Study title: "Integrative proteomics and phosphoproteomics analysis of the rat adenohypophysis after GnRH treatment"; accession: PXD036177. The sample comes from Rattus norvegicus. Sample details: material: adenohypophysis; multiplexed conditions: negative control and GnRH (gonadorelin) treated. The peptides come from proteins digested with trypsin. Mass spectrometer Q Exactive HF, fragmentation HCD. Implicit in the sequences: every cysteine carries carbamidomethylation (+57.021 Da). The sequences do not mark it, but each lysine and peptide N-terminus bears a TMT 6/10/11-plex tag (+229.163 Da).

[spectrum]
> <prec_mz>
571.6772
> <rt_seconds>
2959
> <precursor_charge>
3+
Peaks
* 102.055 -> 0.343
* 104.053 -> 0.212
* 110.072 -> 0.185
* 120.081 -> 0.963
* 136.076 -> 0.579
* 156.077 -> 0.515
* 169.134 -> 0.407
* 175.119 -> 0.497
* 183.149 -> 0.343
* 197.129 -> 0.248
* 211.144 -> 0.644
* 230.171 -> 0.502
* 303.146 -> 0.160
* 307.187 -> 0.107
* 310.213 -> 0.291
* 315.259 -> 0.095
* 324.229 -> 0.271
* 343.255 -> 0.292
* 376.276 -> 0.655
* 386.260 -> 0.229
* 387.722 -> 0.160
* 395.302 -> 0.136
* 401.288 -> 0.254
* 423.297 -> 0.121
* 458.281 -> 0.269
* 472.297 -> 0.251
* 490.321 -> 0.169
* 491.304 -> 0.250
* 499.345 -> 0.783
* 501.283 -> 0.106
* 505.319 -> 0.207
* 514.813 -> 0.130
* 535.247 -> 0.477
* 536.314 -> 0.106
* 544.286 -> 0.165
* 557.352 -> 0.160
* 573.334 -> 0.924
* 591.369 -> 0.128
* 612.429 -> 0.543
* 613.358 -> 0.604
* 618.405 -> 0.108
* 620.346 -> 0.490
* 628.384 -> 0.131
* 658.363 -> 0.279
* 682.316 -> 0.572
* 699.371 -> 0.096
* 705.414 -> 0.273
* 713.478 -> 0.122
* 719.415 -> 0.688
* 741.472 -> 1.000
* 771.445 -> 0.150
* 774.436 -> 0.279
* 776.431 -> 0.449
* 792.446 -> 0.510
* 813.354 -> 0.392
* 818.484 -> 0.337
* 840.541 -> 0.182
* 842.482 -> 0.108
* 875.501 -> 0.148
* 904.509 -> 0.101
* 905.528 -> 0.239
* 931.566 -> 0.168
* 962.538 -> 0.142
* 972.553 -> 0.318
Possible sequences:
- GVLIEPVYPDIIR (prob. 99%)
PTMs: only the fixed ones
Chemical formula: C78[13C]4H134N17[15N]O21
Calculated mass: 1712.0075 Da
Backbone bonds with an ion: 9 of 12
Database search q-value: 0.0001
Protein match: Serine/threonine-protein phosphatase 2A 56 kDa regulatory subunit beta isoform (Ppp2r5b, Q80W83)
Position in protein: 119-131
Precursor neutral mass: 1712.010 Da
Stretches of unproven order: G1-V2, P9-D10
Identified fragments:
* 741.472 = b5
* 499.345 = b3
* 136.076 = immonium Y
* 612.429 = b4
* 230.171 = whole tag
* 175.119 = y1
* 776.431 = y6
* 102.055 = immonium E
* 972.553 = y8
* 401.288 = y3
* 386.260 = b2
* 875.501 = y7
* 713.478 = a5
* 307.187 = y5^2